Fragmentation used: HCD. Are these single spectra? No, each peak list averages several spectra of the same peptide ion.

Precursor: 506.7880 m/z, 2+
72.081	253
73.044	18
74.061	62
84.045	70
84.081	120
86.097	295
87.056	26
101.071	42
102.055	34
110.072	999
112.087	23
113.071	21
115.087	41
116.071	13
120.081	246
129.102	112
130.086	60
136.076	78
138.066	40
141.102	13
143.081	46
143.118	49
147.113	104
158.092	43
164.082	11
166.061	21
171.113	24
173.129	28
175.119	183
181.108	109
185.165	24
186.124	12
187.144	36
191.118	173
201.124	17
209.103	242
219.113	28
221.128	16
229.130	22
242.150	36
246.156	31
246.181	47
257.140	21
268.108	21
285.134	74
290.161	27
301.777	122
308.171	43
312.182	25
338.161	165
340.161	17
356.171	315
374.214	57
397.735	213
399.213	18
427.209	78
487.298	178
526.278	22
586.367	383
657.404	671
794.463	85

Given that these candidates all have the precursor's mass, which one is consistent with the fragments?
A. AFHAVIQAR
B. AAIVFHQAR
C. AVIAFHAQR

It's A: AFHAVIQAR. Matches (b and y ions) = 12 for A, 4 for B and 3 for C.

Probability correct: 99%
Annotated peaks:
72.08	imm(V)
84.05	imm(Q-NH3)
86.10	imm(L/I)
101.07	imm(Q)
110.07	imm(H)
112.09	imm(R-NH3)
120.08	imm(F)
143.12	int(AV-CO)
158.09	y1-NH3
171.11	int(AV)
175.12	y1
181.11	int(HA-CO)
191.12	a2
209.10	int(HA)
219.11	b2
229.13	y2-NH3
242.15	int(IQ)
246.16	y2
257.14	int(FH-CO)
285.13	int(FH)
308.17	int(HAV)
338.16	b3-H2O
356.17	b3
374.21	y3
397.74	y7++
399.21	a4
427.21	b4
487.30	y4
526.28	b5
586.37	y5
657.40	y6
794.46	y7